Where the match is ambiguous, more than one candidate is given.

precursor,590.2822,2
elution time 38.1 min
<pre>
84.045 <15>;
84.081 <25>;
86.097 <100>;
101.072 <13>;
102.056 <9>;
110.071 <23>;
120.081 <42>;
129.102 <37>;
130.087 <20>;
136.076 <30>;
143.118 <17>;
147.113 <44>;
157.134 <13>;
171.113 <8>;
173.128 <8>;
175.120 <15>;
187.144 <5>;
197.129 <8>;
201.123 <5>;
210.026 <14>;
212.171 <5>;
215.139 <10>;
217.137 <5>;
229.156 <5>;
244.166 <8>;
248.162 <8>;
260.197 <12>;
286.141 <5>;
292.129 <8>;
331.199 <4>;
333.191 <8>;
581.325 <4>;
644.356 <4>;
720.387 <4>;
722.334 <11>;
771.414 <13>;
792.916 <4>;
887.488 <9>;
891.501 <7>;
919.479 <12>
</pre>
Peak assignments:
147.113,y1 +K
171.113,b2 +GL
286.141,b3 +D
129.102,y1-H2O
130.087,y1-NH3
143.118,a2
84.045,imm. E-H2O
84.081,imm. K-NH3
86.097,imm. L/I
102.056,imm. E
What it could be:
1. GLDALATDM[+15.9949]EK (confidence 0.90)
Chemical formula: C48H82N12O20S
Theoretical neutral mass: 1178.5489 Da
Bond coverage: 3 of 10
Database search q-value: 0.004
Residues the ladder does not order: G1-L2, A4-E10

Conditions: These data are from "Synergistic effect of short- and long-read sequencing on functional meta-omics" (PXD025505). The study compares short-read, long-read and hybrid metagenomic assemblies for gene and protein prediction. For one human fecal sample from a healthy volunteer, metatranscriptomic and metaproteomic data were used to check the metagenome-based protein predictions. The single metaproteomic run is searched against the predicted protein databases. Sample conditions: organism: human gut metagenome; material: feces; clinical group: healthy; extract: protein fraction from sequential DNA/RNA/protein extraction, in-gel tryptic digest. Protease: trypsin. Instrument | Q Exactive HF.